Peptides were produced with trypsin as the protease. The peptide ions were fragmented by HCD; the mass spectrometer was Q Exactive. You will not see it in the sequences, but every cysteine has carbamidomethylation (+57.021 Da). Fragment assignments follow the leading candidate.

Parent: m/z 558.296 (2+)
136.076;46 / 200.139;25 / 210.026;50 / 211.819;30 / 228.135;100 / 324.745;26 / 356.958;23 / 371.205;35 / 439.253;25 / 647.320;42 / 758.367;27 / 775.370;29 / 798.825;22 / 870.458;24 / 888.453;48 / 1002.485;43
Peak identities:
- b2, 228.14
- y7, 888.45
- y8, 1002.49
- y5, 647.32
- y3, 371.21
- y6, 775.37
- a2, 200.14
- y7-H2O, 870.46
Best hit: LNLQEFHSK - 0.99
Matched intensity: 58%
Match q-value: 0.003
Observed mass: 1114.577 Da
Cleavage: one end was not made by the enzyme
Residues whose order the peaks leave open: E5-F6, H7-K9